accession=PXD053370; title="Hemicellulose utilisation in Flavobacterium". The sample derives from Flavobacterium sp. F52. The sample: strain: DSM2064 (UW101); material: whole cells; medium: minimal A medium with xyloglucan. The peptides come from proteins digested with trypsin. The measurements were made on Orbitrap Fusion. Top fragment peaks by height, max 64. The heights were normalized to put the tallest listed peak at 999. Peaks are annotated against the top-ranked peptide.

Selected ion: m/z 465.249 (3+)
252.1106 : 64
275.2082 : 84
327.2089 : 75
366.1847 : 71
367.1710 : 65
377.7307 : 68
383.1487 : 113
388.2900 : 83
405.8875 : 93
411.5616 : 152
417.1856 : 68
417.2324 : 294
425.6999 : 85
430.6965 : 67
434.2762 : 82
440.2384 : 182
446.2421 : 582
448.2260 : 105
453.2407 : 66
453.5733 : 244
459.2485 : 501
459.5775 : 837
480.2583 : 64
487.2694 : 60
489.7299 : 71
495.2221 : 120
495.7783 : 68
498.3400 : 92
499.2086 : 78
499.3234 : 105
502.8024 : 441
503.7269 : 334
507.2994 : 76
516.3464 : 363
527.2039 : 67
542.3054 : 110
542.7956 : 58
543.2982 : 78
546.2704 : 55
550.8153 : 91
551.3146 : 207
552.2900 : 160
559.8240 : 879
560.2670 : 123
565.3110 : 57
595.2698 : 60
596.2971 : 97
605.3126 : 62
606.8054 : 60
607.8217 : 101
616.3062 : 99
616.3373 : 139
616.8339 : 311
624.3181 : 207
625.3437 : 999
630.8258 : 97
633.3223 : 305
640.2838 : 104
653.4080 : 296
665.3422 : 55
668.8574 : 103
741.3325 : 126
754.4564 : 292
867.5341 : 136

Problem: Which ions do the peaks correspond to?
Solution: 275.21 (y2 +KK); 388.29 (y3 +L); 516.35 (y4 +Q); 653.41 (y5 +H); 327.21 (y5++); 754.46 (y6 +T); 377.73 (y6++); 867.53 (y7 +L); 434.28 (y7++); 502.80 (y8++ +H); 559.82 (y9++ +N); 625.34 (y10++ +M); 417.23 (y10+++); 668.86 (y11++ +S); 446.24 (y11+++); 527.20 (b5); 640.28 (b6 +L); 741.33 (b7 +T); 503.73 (b9++ +HQ); 560.27 (b10++ +L); 624.32 (b11++ +K); 498.34 (y4-H2O); 499.32 (y4-NH3); 550.82 (y9-H2O++); 551.31 (y9-NH3++); 616.34 (y10-H2O++); 616.83 (y10-NH3++); 430.70 (b8-H2O++); 495.22 (b9-NH3++); 499.21 (a5); 459.25 (p-H2O+++); 459.58 (p-NH3+++); 252.11 (internal-NH); 367.17 (internal-THQ); 383.15 (internal-MNH); 480.26 (internal-LTHQ); 507.30 (internal-HQLK)

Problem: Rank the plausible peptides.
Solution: GSMNHLTHQLKK, probability 99%